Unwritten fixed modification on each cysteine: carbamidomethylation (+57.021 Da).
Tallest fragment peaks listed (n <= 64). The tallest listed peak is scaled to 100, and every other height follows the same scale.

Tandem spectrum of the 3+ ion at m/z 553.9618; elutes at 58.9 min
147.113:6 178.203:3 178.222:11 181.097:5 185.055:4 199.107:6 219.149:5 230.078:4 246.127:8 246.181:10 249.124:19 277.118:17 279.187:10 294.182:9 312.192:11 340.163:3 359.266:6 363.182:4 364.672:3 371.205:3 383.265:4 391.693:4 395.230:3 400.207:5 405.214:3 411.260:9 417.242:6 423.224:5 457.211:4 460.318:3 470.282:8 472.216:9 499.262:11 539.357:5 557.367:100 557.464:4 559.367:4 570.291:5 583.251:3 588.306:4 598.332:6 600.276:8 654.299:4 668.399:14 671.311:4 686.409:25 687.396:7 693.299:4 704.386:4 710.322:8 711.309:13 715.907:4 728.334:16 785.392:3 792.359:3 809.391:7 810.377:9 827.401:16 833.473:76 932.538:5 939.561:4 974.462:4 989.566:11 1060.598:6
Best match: DNK(gg)QAGVFEPTIVK
Match confidence: secure, 99%
PTMs: a diglycine remnant of ubiquitin on K3
Elemental formula: C73H118N20O24
Matched intensity: 79%
Bond coverage: 12 of 13
Measured neutral mass: 1658.864 Da
Order not shown by the fragments: D1-N2
Peak annotations: 147.113: y1, 181.097: int PT-H2O, 199.107: int PT, 230.078: b2, 246.181: y2, 249.124: int FE-CO, 277.118: int FE, 279.187: y5²⁺, 294.182: int PTI-H2O, 312.192: int PTI, 359.266: y3, 364.672: b6²⁺, 371.205: int K(gg)Q, 411.260: int PTIV, 417.242: y7²⁺, 460.318: y4, 472.216: b3, 499.262: int K(gg)QAG, 539.357: y5-H2O, 557.367: y5, 583.251: b4-NH3, 600.276: b4, 668.399: y6-H2O, 671.311: b5, 686.409: y6, 710.322: b6-H2O, 711.309: b6-NH3, 715.907: y12²⁺, 728.334: b6, 809.391: b7-H2O, 810.377: b7-NH3, 827.401: b7, 833.473: y7, 932.538: y8, 974.462: b8, 989.566: y9, 1060.598: y10

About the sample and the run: organism=Homo sapiens. Recorded for this sample: strain: HEK293T; material: cells; genotype: mysterin wild type overexpression; extract: K-ε-GG ubiquitin remnant peptide enrichment. Enzyme: trypsin. Setup: Orbitrap Fusion Lumos, HCD.